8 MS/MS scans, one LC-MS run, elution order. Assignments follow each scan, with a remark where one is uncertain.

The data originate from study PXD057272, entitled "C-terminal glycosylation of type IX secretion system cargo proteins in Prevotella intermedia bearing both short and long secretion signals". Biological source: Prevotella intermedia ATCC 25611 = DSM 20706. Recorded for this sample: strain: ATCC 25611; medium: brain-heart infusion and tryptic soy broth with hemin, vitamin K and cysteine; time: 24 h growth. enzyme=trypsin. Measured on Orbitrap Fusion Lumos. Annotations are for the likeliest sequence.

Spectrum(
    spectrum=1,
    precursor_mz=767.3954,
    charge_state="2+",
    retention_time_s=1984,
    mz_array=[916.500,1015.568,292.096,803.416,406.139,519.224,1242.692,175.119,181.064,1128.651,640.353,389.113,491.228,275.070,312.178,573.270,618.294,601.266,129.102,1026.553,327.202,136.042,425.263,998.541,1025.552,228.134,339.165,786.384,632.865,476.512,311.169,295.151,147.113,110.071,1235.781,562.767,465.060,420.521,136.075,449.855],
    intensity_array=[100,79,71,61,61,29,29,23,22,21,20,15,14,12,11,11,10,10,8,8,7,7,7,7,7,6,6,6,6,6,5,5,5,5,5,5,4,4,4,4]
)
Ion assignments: 175.119 y1; 312.178 y2; 425.263 y3; 640.353 y5; 803.416 y6; 916.500 y7; 1015.568 y8; 1128.651 y9; 1242.692 y10; 292.096 b2; 406.139 b3; 519.224 b4; 618.294 b5; 295.151 y2-17; 786.384 y6-17; 998.541 y8-17; 275.070 b2-17; 389.113 b3-17; 601.266 b5-17; 136.042 a1; 491.228 a4; 228.134 NL internal; 327.202 NLV internal; 110.071 immonium H; 136.075 immonium Y
Candidates, best first:
* M[Dioxidation]QNLVIYNTLHR: 0.85

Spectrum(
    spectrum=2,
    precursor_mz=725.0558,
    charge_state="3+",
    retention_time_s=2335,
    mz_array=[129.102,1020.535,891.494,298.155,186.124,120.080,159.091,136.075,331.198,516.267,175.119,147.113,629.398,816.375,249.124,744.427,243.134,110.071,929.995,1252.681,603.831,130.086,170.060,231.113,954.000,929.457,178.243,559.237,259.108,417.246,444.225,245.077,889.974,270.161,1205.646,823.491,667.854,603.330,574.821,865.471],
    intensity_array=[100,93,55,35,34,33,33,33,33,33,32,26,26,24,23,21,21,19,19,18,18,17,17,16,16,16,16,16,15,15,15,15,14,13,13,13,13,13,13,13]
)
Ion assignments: 147.113 y1; 331.198 y3; 865.471 y16^2; 929.995 y17^2; 444.225 b3; 129.102 y1-18; 130.086 y1-17; 298.155 b2-17; 159.091 immonium W
Candidates, best first:
* WKELLLEAGVDKAE[Methyl]VM[Oxidation]PSK: 0.15
* WKELLLE[Methyl]AGVDKAEVM[Oxidation]PSK: 0.15

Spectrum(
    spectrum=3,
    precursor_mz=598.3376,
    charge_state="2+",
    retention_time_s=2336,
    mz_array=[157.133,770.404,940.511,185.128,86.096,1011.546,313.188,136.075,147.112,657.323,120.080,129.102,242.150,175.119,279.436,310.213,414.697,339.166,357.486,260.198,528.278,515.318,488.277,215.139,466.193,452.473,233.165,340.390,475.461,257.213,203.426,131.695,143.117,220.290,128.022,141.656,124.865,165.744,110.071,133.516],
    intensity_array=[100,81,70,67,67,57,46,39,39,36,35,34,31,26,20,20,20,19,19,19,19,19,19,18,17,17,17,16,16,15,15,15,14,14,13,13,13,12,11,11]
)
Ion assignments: 147.112 y1; 260.198 y2; 528.278 y5; 657.323 y6; 770.404 y7; 940.511 y9; 1011.546 y10; 185.128 b2; 313.188 b4; 129.102 y1-18; 157.133 a2; 242.150 IAG internal; 86.096 immonium L/I
Candidates, best first:
* AIAGILEN[Ammonia-loss]GNLK: 0.35
* AIAGILENGN[Ammonia-loss]LK: 0.35

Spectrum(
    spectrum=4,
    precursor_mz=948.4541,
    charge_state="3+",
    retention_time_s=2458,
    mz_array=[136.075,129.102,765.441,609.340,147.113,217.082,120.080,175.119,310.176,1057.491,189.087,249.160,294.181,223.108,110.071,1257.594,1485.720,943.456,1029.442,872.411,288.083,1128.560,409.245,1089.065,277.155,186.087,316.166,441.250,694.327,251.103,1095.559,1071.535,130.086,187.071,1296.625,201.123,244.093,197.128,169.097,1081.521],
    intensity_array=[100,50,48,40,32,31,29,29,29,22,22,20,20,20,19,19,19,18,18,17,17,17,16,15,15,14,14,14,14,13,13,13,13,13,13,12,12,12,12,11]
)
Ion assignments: 175.119 y1; 765.441 y6; 1071.535 y18^2; 1257.594 y22^2; 217.082 b2; 189.087 a2; 244.093 GEG internal; 316.166 PAF internal; 120.080 immonium F
Candidates, best first:
* SELGEGEANVTLDM[Dioxidation]KEDEVPAFFKR: 0.35

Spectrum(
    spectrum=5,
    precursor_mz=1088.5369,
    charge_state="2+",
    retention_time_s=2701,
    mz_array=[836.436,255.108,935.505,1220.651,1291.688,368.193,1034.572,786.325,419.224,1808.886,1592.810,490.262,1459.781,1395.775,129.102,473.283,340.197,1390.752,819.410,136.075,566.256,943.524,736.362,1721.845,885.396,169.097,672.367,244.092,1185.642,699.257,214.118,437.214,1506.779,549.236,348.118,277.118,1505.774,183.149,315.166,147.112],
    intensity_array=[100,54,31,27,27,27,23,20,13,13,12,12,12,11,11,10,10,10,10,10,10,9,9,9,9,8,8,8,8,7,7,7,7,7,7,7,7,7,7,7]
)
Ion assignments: 473.283 y4; 836.436 y7; 935.505 y8; 1034.572 y9; 1220.651 y10; 1291.688 y11; 1390.752 y12; 1505.774 y13; 1592.810 y14; 1721.845 y15; 1808.886 y16; 255.108 b2; 368.193 b3; 786.325 b7; 885.396 b8; 819.410 y7-17; 437.214 b4-18; 566.256 b5-18; 340.197 a3; 315.166 NLS internal; 549.236 PHEAN internal; 1506.779 y13 isotope
Candidates, best first:
* [Delta:H(2)C(2)]-NNLSESDVAWVVPHEANLR: 0.85

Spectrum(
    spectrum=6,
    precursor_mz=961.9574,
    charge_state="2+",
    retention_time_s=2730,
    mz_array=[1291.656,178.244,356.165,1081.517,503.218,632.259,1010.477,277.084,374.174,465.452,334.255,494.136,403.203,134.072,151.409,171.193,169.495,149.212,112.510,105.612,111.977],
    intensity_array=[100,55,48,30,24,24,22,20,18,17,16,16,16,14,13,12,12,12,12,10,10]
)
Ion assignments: 403.203 y3; 1010.477 y8; 1081.517 y9; 1291.656 y11; 374.174 b3; 503.218 b4; 632.259 b5; 356.165 b3-18
Candidates, best first:
* [Acetyl]-ISMEEPLANQAFFNNR: 0.40

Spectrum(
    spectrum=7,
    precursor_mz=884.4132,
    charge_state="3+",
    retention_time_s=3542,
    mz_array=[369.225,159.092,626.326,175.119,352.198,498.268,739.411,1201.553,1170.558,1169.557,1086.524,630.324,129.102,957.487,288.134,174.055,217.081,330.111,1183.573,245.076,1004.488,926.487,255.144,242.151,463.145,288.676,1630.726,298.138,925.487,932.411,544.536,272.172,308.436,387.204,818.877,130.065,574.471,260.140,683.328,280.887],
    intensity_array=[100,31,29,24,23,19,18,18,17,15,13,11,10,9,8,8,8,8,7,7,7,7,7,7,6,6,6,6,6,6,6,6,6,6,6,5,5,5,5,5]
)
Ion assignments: 175.119 y1; 272.172 y2; 369.225 y3; 498.268 y4; 626.326 y5; 739.411 y6; 957.487 y7; 1086.524 y8; 1201.553 y9; 255.144 y2-17; 352.198 y3-17; 217.081 DE-28 internal; 242.151 IQ internal; 245.076 DE internal; 463.145 DEW[Dioxidation] internal; 159.092 immonium W
Candidates, best first:
* WSDKVMELM[Oxidation]NTVDEW[Dioxidation]IQEPPR: 0.15
* WSDKVM[Oxidation]ELMNTVDEW[Dioxidation]IQEPPR: 0.15
* W[Oxidation]SDKVMELMNTVDEW[Dioxidation]IQEPPR: 0.05

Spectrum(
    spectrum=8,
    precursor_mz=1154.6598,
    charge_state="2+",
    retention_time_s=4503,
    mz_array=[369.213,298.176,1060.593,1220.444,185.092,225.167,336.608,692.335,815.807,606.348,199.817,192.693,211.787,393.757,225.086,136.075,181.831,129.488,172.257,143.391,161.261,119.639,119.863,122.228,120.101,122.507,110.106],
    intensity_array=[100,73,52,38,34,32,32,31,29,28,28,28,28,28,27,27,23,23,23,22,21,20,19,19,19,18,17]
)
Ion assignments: 606.348 y6; 1060.593 y11; 185.092 b2; 298.176 b3; 369.213 b4
Candidates, best first:
* [Delta:H(2)C(2)]-TGLAVTDPLQIIANGLVTVATSK: 0.40